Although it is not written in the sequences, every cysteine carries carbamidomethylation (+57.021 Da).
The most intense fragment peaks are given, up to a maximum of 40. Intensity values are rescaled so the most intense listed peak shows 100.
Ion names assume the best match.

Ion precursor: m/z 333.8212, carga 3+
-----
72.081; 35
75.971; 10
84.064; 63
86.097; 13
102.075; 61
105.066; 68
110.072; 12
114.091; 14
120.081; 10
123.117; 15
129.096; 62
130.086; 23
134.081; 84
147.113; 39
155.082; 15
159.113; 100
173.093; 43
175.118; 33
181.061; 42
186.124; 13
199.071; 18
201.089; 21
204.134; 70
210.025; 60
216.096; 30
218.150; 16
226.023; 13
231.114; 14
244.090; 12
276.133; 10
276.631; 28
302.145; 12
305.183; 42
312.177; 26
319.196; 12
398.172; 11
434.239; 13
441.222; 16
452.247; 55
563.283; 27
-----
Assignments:
ion	m/z
imm(V)	72.081
imm(H)	110.072
a2+	159.113
y1+	175.118
y4-H2O++	276.133
y4-NH3++	276.631
y2+	312.177
y6-H2O++	398.172
y3+	441.222
Assignment: SVEDQEHR (prob. 0.85); alternatively another sequence or form (prob. 0.15)
Formula: C39H62N14O17
Error: +0.0 ppm
Explained intensity: 21%
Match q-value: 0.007
Protein match: Phospho-2-dehydro-3-deoxyheptonate aldolase (SPD_1510, A0A0H2ZNQ6)
Location: 161-168
Observed mass: 998.442 Da

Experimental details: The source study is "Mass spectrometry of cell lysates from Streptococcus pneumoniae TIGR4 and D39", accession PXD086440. The study's record names Streptococcus pneumoniae TIGR4 and Streptococcus pneumoniae D39. The sample was digested using trypsin. Acquired on Q Exactive HF.